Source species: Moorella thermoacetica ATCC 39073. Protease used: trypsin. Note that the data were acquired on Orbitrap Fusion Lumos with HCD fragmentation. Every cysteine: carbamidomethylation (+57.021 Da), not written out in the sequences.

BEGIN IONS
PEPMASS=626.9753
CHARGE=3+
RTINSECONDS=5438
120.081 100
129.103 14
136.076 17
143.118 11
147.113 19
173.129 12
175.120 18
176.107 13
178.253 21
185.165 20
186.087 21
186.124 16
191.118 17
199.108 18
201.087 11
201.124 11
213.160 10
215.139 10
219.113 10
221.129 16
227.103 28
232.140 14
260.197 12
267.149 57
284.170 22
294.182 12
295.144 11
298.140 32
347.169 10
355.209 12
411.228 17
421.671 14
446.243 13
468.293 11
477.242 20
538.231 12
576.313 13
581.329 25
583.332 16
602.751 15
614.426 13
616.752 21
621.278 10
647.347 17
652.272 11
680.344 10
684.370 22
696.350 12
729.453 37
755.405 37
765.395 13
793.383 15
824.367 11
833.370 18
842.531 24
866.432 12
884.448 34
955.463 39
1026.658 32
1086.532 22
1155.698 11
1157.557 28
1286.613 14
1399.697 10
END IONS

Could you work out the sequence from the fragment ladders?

The precursor is at m/z 626.9753, its charge is 3+, and its neutral mass is 1877.904 Da.

The y series goes from the C-terminus, and its starting value is water plus a proton (19.018):
y1 147.113: +128.095 = K
y2 284.170: +137.057 = H
y3 355.209: +71.039 = A
y4 468.293: +113.084 = L/I
y6 684.370: +216.077 = a gap that could be D + T, or E + S
y7 755.405: +71.035 = A
y8 884.448: +129.043 = E
y10 1086.532: +202.084 = a gap that could be A + M, or T + T
y11 1157.557: +71.025 = A
y12 1286.613: +129.056 = E
y13 1399.697: +113.084 = L/I
Last y ion to whole peptide (MH+): 479.21 = an unassigned stretch

b series, N-terminal end first, starting from the mass of a proton (1.007):
b2 295.144: +294.137 = maybe F + F
b? 793.383: +498.239 = an unassigned stretch

Between the cleavages of b 295.144 and y 1399.697, by the precursor mass: 185.08 = a gap that could be A + N, or G + Q

Reading, N- to C-terminus: [gap 294.137][gap 185.08]LEA[gap 202.084]EA[gap 216.077]LAHK (unresolved stretches are given as masses). I and L are not distinguished.

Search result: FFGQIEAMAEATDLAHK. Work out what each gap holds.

294.137 = FF (calculated 294.137)
185.08 = GQ (calculated 185.080)
202.084 = MA (calculated 202.078)
216.077 = TD (calculated 216.075)
Peptide mass: 1877.898 Da (calculated).

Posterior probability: 99%
Peak annotations: 120.081 immonium F | 129.103 y(1)-H2O | 147.113 y(1) | 267.149 a(2) | 284.170 y(2) | 295.144 b(2) | 355.209 y(3) | 446.243 int(FGQI) | 468.293 y(4) | 684.370 y(6) | 755.405 y(7) | 765.395 a(7) | 793.383 b(7) | 866.432 y(16) 2+ | 884.448 y(8) | 1086.532 y(10) | 1157.557 y(11) | 1286.613 y(12) | 1399.697 y(13)